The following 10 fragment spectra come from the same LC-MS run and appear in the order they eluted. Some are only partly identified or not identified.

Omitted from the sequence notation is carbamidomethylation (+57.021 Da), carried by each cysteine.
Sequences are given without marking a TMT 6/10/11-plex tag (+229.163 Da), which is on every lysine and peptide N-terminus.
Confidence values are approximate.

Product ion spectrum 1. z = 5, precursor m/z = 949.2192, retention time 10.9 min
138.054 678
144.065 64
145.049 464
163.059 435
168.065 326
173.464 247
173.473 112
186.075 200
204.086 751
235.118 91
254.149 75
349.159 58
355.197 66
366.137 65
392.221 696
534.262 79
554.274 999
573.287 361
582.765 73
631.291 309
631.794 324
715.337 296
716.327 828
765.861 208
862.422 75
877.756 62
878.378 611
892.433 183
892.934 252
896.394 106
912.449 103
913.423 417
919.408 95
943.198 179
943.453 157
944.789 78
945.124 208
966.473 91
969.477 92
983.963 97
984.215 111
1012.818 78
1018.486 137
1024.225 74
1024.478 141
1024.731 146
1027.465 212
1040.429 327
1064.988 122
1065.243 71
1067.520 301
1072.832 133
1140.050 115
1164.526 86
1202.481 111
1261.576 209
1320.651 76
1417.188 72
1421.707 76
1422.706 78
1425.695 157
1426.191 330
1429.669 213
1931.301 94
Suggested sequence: GNFTNTPGVTPAPHNPQDHFNR plus an N-glycan near 2093 Da; its composition is open, taking the precursor as the M+2 isotope peak - 0.90
Peak annotations:
| m/z | ion |
|---|---|
| 138.054 | HexNAc fragment |
| 144.065 | HexNAc fragment |
| 168.065 | HexNAc-2H2O |
| 186.075 | HexNAc-H2O |
| 204.086 | HexNAc |
| 254.149 | int PGV |
| 349.159 | int PHN |
| 355.197 | int TPGV |
| 366.137 | HexHexNAc |
| 573.287 | y4 |
| 582.765 | y9^2+ |
| 631.291 | y10^2+ |
| 631.794 | y10^2+ isotope |
| 715.337 | y12^2+ |
| 765.861 | y13^2+ |
| 892.433 | y16^2+ |
| 892.934 | y16^2+ isotope |
| 896.394 | y7-NH3 |
| 913.423 | y7 |
| 1018.486 | Y2^3+ |
| 1027.465 | y8 |
| 1164.526 | y9 |
| 1261.576 | y10 |
| 1425.695 | Y1^2+ |
| 1426.191 | Y1^2+ isotope |
| 1429.669 | y12 |

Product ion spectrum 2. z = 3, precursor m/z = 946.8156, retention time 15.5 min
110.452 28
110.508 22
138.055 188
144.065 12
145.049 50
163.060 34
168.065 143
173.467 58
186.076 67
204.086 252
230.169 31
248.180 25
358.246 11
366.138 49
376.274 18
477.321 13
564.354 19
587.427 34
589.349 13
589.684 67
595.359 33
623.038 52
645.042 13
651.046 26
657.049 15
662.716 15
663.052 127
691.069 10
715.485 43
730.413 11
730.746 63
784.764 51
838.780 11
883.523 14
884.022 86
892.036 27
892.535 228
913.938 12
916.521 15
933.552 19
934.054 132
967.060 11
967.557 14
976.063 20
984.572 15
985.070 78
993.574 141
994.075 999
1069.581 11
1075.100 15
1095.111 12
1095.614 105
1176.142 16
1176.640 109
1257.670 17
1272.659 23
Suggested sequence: KQPFFN[Glycan:HexNAc2Hex4]STK - 0.90
Elemental formula: C115[13C]12H203N18[15N]3O50
Precursor mass error: -1.8 ppm
Peak annotations:
| m/z | ion |
|---|---|
| 138.055 | HexNAc fragment |
| 144.065 | HexNAc fragment |
| 168.065 | HexNAc-2H2O |
| 186.076 | HexNAc-H2O |
| 204.086 | HexNAc |
| 230.169 | tag ion |
| 358.246 | b2^2+ |
| 366.138 | HexHexNAc |
| 376.274 | y1 |
| 477.321 | y2 |
| 564.354 | y3 |
| 587.427 | b1 |
| 595.359 | Y0^3+ |
| 663.052 | Y1^3+ |
| 715.485 | b2 |
| 730.746 | Y2^3+ |
| 784.764 | Y3^3+ |
| 838.780 | Y4^3+ |
| 892.535 | Y0^2+ |
| 994.075 | Y1^2+ |
| 1069.581 | y7 |
| 1095.614 | Y2^2+ |
| 1176.640 | Y3^2+ |
| 1257.670 | Y4^2+ |

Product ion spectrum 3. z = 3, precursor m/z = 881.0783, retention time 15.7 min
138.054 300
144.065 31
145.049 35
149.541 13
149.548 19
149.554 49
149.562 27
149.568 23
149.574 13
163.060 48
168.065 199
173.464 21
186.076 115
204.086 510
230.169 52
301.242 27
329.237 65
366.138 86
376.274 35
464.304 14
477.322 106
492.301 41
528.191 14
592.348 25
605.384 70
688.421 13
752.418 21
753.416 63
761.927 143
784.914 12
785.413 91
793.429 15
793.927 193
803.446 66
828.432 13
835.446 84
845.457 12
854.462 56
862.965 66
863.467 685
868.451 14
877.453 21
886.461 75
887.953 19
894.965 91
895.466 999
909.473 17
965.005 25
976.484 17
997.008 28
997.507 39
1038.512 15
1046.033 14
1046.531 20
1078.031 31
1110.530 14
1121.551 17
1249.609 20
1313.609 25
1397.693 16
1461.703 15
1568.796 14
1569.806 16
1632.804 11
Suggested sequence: VYLM[Oxidation]EN[Glycan:HexNAc2Hex4]DTK - 0.90
Elemental formula: C104[13C]8H183N15[15N]2O52S
Precursor mass error: +0.1 ppm
Peak annotations:
| m/z | ion |
|---|---|
| 138.054 | HexNAc fragment |
| 144.065 | HexNAc fragment |
| 168.065 | HexNAc-2H2O |
| 186.076 | HexNAc-H2O |
| 204.086 | HexNAc |
| 230.169 | tag ion |
| 301.242 | a1 |
| 329.237 | b1 |
| 366.138 | HexHexNAc |
| 376.274 | y1 |
| 464.304 | a2 |
| 477.322 | y2 |
| 492.301 | b2 |
| 528.191 | Hex2HexNAc |
| 592.348 | y3 |
| 605.384 | b3 |
| 688.421 | b4-CH4SO |
| 752.418 | b4 |
| 793.927 | Y0^2+ |
| 895.466 | Y1^2+ |
| 997.008 | Y2^2+ |
| 997.507 | Y2^2+ isotope |
| 1046.531 | b7-CH4SO |
| 1078.031 | Y3^2+ |
| 1110.530 | b7 |

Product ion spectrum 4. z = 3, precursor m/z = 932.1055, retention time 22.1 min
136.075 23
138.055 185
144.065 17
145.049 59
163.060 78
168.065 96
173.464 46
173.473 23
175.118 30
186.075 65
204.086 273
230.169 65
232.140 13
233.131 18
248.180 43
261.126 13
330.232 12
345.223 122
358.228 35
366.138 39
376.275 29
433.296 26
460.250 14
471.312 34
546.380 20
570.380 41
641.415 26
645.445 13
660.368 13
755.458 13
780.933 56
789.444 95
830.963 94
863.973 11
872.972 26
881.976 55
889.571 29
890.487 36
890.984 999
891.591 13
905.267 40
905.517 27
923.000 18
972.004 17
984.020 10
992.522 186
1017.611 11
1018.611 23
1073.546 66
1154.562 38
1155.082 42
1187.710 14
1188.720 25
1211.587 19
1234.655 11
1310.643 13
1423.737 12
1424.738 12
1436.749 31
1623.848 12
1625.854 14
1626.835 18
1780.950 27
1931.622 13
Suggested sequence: QLVAN[Glycan:HexNAc2Hex5]YSIDGLR - 0.90
Elemental formula: C113[13C]4H193N20[15N]O56
Precursor mass error: -2.1 ppm
Peak annotations:
| m/z | ion |
|---|---|
| 136.075 | immonium Y |
| 138.055 | HexNAc fragment |
| 144.065 | HexNAc fragment |
| 168.065 | HexNAc-2H2O |
| 175.118 | y1 |
| 186.075 | HexNAc-H2O |
| 204.086 | HexNAc |
| 230.169 | tag ion |
| 330.232 | a1 |
| 345.223 | y3 |
| 358.228 | b1 |
| 366.138 | HexHexNAc |
| 460.250 | y4 |
| 471.312 | b2 |
| 570.380 | b3 |
| 641.415 | b4 |
| 660.368 | y6 |
| 755.458 | b5 |
| 789.444 | Y0^2+ |
| 890.984 | Y1^2+ |
| 992.522 | Y2^2+ |
| 1073.546 | Y3^2+ |
| 1780.950 | Y1 |

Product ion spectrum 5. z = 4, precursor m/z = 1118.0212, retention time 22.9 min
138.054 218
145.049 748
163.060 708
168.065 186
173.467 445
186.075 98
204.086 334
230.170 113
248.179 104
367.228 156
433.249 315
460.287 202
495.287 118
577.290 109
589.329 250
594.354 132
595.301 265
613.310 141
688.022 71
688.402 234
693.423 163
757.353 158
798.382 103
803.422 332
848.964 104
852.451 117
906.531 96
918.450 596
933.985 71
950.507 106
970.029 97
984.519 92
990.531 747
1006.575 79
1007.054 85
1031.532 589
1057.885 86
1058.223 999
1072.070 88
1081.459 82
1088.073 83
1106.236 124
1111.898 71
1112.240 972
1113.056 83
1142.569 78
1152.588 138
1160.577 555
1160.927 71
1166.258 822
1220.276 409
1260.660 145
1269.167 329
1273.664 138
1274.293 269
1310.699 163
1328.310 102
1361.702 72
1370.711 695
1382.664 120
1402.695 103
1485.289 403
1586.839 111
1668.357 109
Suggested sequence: HQVVNVTQEIEIDDVEALTR with an N-glycan of about 1931 Da, composition not settled, taking the precursor as the M+1 isotope peak - 0.90
Peak annotations:
| m/z | ion |
|---|---|
| 138.054 | HexNAc fragment |
| 168.065 | HexNAc-2H2O |
| 186.075 | HexNAc-H2O |
| 204.086 | HexNAc |
| 230.170 | tag ion |
| 367.228 | b1 |
| 460.287 | y4 |
| 495.287 | b2 |
| 589.329 | y5 |
| 594.354 | b3 |
| 688.402 | y6 |
| 693.423 | b4 |
| 803.422 | y7 |
| 906.531 | b6 |
| 918.450 | y8 |
| 1031.532 | y9 |
| 1142.569 | y10-H2O |
| 1160.577 | y10 |
| 1269.167 | Y0^2+ |
| 1273.664 | y11 |
| 1370.711 | Y1^2+ |
| 1402.695 | y12 |

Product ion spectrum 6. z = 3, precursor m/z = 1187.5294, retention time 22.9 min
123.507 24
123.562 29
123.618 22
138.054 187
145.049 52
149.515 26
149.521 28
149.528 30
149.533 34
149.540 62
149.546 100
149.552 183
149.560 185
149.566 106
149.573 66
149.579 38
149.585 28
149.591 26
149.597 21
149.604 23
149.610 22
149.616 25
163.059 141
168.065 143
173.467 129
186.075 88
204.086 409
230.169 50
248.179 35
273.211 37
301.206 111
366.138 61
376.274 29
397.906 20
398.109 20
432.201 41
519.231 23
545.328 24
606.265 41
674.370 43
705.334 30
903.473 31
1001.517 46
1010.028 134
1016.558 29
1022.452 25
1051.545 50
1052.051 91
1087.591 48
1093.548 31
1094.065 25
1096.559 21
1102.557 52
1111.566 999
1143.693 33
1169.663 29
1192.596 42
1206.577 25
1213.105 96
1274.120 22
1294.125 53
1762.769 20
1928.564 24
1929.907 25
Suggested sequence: APFEQTIAIN[Glycan:HexNAc2Hex7]VSSPCR as its M+1 isotope - 0.90
Elemental formula: C143[13C]4H240N25[15N]O72S
Peak annotations:
| m/z | ion |
|---|---|
| 138.054 | HexNAc fragment |
| 168.065 | HexNAc-2H2O |
| 186.075 | HexNAc-H2O |
| 204.086 | HexNAc |
| 230.169 | tag ion |
| 273.211 | a1 |
| 301.206 | b1 |
| 366.138 | HexHexNAc |
| 432.201 | y3 |
| 519.231 | y4 |
| 545.328 | b3 |
| 606.265 | y5 |
| 674.370 | b4 |
| 705.334 | y6 |
| 903.473 | b6 |
| 1010.028 | Y0^2+ |
| 1016.558 | b7 |
| 1087.591 | b8 |
| 1111.566 | Y1^2+ |
| 1213.105 | Y2^2+ |
| 1294.125 | Y3^2+ |

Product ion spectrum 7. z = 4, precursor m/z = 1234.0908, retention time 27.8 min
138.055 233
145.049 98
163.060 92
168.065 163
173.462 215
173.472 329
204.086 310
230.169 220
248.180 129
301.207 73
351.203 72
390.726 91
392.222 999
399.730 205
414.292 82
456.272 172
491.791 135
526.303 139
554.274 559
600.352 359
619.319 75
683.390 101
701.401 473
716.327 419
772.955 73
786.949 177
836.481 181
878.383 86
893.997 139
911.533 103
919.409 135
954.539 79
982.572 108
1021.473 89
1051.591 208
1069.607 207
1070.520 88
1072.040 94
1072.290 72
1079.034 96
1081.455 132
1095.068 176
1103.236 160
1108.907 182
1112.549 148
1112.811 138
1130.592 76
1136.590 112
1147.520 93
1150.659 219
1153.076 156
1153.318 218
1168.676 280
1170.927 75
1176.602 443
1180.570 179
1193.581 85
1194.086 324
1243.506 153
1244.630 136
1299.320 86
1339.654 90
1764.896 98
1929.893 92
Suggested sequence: AIADTPLASVPIGHVDTWDAWTNSSNK with an N-glycan of about 1607 Da, composition not settled, taking the precursor as the M+2 isotope peak - 0.90
Peak annotations:
| m/z | ion |
|---|---|
| 138.055 | HexNAc fragment |
| 168.065 | HexNAc-2H2O |
| 204.086 | HexNAc |
| 230.169 | tag ion |
| 301.207 | b1 |
| 414.292 | b2 |
| 600.352 | b4 |
| 619.319 | int PIGHVD |
| 683.390 | b5-H2O |
| 701.401 | b5 |
| 786.949 | b14^2+ |
| 836.481 | b15^2+ |
| 893.997 | b16^2+ |
| 911.533 | b7 |
| 982.572 | b8 |
| 1051.591 | b9-H2O |
| 1069.607 | b9 |
| 1070.520 | y17-NH3^2+ |
| 1079.034 | y17^2+ |
| 1095.068 | b19^2+ |
| 1108.907 | Y0^3+ |
| 1130.592 | b20^2+ |
| 1136.590 | y8 |
| 1150.659 | b10-H2O |
| 1168.676 | b10 |
| 1176.602 | Y1^3+ |
| 1929.893 | y15-NH3 |

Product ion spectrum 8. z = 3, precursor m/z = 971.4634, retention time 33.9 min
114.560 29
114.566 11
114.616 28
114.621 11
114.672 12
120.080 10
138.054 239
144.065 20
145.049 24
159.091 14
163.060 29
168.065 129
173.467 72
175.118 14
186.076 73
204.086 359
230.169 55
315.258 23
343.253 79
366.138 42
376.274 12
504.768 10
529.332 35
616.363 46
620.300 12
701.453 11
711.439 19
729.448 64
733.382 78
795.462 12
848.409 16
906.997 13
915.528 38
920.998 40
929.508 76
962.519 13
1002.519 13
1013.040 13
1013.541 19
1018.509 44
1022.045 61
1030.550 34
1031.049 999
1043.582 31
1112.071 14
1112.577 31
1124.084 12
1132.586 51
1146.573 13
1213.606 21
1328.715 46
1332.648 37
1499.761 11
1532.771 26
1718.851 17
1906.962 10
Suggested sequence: LWSIWQGLDIQN[Glycan:HexNAc2Hex4]R - 0.90
Elemental formula: C123[13C]4H199N24[15N]O52
Precursor mass error: -4.0 ppm
Peak annotations:
| m/z | ion |
|---|---|
| 138.054 | HexNAc fragment |
| 144.065 | HexNAc fragment |
| 159.091 | immonium W |
| 168.065 | HexNAc-2H2O |
| 175.118 | y1 |
| 186.076 | HexNAc-H2O |
| 204.086 | HexNAc |
| 230.169 | tag ion |
| 315.258 | a1 |
| 343.253 | b1 |
| 366.138 | HexHexNAc |
| 529.332 | b2 |
| 616.363 | b3 |
| 701.453 | a4 |
| 711.439 | b4-H2O |
| 729.448 | b4 |
| 915.528 | b5 |
| 929.508 | Y0^2+ |
| 1031.049 | Y1^2+ |
| 1043.582 | b6 |
| 1132.586 | Y2^2+ |
| 1213.606 | Y3^2+ |
| 1328.715 | b9 |

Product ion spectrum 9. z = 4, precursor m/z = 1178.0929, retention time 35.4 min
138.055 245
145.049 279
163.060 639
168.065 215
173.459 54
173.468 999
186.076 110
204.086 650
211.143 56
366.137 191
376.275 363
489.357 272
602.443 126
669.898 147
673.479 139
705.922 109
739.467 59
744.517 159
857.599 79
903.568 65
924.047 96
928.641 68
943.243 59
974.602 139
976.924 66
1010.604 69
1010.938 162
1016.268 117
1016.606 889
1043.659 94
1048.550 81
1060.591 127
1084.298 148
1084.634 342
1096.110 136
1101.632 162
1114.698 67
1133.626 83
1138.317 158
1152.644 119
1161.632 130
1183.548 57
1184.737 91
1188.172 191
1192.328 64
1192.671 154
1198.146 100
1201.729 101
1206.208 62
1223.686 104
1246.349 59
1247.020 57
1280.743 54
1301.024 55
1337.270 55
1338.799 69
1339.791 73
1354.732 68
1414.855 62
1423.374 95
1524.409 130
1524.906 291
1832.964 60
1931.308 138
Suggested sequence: LVAN[Glycan:HexNAc2Hex9]GTLPLVVTVHSADAIAALLK - 0.90
Elemental formula: C195[13C]8H344N32[15N]2O90
Precursor mass error: -3.6 ppm
Peak annotations:
| m/z | ion |
|---|---|
| 138.055 | HexNAc fragment |
| 168.065 | HexNAc-2H2O |
| 186.076 | HexNAc-H2O |
| 204.086 | HexNAc |
| 211.143 | int LP |
| 366.137 | HexHexNAc |
| 376.275 | y1 |
| 489.357 | y2 |
| 602.443 | y3 |
| 669.898 | y11^2+ |
| 673.479 | y4 |
| 744.517 | y5 |
| 857.599 | y6 |
| 928.641 | y7 |
| 1016.606 | Y1^3+ |
| 1043.659 | y8 |
| 1084.298 | Y2^3+ |
| 1084.634 | Y2^3+ isotope |
| 1114.698 | y9 |
| 1138.317 | Y3^3+ |
| 1192.328 | Y4^3+ |
| 1192.671 | Y4^3+ isotope |
| 1201.729 | y10 |
| 1246.349 | Y5^3+ |
| 1338.799 | y11 |
| 1339.791 | y11 isotope |
| 1524.409 | Y1^2+ |
| 1524.906 | Y1^2+ isotope |

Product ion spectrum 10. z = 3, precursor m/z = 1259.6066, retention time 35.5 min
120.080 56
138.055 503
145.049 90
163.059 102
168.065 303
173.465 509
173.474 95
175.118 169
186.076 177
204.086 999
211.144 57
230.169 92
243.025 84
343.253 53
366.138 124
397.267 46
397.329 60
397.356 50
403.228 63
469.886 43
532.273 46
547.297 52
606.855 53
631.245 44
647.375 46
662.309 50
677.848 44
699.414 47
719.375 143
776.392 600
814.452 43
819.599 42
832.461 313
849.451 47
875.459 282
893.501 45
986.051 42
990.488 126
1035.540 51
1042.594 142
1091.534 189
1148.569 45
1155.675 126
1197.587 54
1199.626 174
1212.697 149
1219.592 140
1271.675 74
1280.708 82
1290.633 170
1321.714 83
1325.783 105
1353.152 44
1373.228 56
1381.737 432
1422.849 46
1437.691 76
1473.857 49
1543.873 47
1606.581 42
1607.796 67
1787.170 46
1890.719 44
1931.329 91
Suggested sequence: unassigned

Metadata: Sample origin: Thermochaetoides thermophila. Recorded for this sample: strain: CGMCC 3.17990; material: mycelium; medium: CCM medium; time: 3 days growth; temperature: 30, 50 and 55 °C mixed in one TMT set; fraction: 11. Protease used: trypsin. Recorded with HCD fragmentation (instrument: Q Exactive Plus).